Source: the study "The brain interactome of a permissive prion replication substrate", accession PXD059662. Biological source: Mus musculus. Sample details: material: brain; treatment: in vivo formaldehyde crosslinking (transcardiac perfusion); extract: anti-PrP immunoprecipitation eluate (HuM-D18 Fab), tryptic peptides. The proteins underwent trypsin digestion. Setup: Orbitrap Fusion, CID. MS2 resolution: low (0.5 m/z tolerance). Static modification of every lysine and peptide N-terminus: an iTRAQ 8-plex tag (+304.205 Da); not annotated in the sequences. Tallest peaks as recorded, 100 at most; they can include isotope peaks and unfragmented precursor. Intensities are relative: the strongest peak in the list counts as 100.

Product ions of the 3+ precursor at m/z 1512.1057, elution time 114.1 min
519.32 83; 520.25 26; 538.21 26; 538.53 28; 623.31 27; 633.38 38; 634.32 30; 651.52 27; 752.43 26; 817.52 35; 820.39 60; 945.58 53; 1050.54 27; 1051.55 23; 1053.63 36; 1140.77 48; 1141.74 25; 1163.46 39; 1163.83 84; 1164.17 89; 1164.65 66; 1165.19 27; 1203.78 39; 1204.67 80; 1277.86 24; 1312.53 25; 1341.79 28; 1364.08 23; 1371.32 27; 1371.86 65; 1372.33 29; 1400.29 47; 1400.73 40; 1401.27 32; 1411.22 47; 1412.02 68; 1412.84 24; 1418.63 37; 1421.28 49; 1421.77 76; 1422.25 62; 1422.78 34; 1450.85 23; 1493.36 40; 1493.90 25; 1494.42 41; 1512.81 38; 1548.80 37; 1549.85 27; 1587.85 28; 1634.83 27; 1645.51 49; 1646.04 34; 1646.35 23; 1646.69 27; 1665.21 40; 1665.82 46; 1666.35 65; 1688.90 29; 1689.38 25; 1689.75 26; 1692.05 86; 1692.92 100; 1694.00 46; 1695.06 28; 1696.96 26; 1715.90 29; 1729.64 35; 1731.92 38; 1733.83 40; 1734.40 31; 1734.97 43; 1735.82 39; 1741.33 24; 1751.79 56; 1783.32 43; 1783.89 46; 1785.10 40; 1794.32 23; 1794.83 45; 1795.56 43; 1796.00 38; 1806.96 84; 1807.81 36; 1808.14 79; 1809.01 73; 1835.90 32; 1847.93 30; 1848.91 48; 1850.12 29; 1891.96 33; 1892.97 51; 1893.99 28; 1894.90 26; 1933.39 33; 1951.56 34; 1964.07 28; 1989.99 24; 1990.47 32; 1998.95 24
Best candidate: VDNALQSGN[Deamidated]SQESVTEQ[Deamidated]DSKDSTYSLSSTLTLSK
Reliability: very low
Other possibilities: VDNALQSGN[Deamidated]SQ[Deamidated]ESVTEQDSKDSTYSLSSTLTLSK, very low; VDNALQSGNSQESVTEQ[Deamidated]DSKDSTYSLSSTLTLSK as its M+1 isotope, very low; VDNALQSGNSQ[Deamidated]ESVTEQ[Deamidated]DSKDSTYSLSSTLTLSK, very low
What each peak is, taking the likeliest candidate:
519.32: b2
520.25: b2+i
538.53: y2
633.38: b3
651.52: y3
752.43: y4
817.52: b5
945.58: b6
1053.63: y7
1140.77: y8
1141.74: y8+i
1163.83: y16^2
1204.67: b9
1277.86: y30^3
1400.73: y20^2
1422.25: b21^2
1493.90: y22^2
1548.80: b12
1549.85: b12+i
1587.85: y12-17
1665.82: y25^2
1688.90: b26-18^2
1692.05: y13
1692.92: y13+i
1741.33: b27^2
1751.79: y27^2
1795.56: y28^2
1806.96: y14
1807.81: y14+i
1835.90: b15
1891.96: b30^2
1951.56: y31^2
1989.99: b32-18^2
1998.95: b32^2